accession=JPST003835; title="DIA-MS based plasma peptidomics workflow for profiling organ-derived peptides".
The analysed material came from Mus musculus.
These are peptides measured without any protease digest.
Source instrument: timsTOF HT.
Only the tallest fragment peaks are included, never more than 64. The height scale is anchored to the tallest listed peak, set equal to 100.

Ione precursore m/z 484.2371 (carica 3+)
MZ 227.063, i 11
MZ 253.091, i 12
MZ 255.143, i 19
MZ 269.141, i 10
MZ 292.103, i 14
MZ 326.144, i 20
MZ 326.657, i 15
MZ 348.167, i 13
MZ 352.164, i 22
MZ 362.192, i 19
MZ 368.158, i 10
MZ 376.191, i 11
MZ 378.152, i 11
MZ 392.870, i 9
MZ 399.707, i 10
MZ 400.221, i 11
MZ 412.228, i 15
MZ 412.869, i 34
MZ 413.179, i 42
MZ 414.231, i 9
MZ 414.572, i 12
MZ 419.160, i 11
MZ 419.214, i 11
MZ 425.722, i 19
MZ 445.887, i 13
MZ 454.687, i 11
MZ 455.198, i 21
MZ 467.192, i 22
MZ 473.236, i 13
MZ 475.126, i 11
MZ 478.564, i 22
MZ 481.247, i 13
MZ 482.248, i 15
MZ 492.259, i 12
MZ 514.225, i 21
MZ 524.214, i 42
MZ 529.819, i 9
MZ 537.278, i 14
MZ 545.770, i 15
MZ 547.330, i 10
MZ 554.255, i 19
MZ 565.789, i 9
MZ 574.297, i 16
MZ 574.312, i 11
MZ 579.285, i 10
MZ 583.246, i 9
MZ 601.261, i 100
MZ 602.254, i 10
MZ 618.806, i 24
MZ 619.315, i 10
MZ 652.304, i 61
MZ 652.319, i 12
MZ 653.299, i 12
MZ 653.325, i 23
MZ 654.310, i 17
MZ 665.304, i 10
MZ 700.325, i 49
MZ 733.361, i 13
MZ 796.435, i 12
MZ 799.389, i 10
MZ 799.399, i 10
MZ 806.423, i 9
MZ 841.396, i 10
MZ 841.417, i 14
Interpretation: DVHDGKVVSTHEQ
Match confidence: secure, 99%
Matched intensity: 49%; Bonds covered: 9 of 12; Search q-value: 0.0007; Precursor neutral mass: 1449.689 Da
Peak identities: 326.657 b6²⁺, 352.164 b3, 368.158 internal THE, 376.191 b7²⁺, 400.221 internal DGKV, 412.869 y11³⁺, 413.179 y3, 425.722 b8²⁺, 467.192 b4, 478.564 precursor-NH3³⁺, 514.225 y4, 524.214 b5, 579.285 b11-H2O²⁺, 583.246 y5-H2O, 601.261 y5, 618.806 y11²⁺, 652.304 b6, 700.325 y6, 733.361 b7-H2O, 799.399 y7